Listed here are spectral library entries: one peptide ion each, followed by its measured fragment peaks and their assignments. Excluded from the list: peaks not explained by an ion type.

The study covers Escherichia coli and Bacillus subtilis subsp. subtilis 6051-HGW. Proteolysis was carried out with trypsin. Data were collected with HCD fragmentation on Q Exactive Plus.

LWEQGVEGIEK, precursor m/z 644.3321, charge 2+
101.07 26 imm Q
102.06 57 imm E
129.10 130 y1-H2O
130.09 24 y1-NH3
147.11 95 y1
159.09 229 imm W
187.07 30 int(EG)
229.12 26 int(VE)
258.15 96 y2-H2O
272.18 823 a2
276.15 133 y2
286.14 24 int(GVE)
288.14 24 int(WE-CO)
300.17 794 b2
316.13 110 int(WE)
421.23 30 y8-H2O 2+
429.21 94 b3
446.26 267 y4
557.29 33 y5-H2O
575.30 265 y5
579.28 99 y10-NH3 2+
587.79 87 y10 2+
674.38 88 y6
713.36 63 b6
731.39 561 y7
841.45 86 y8-H2O
842.43 341 y8-NH3
859.45 232 y8
970.49 254 y9-H2O
988.49 999 y9
1174.58 114 y10
Reliability: very high, 99%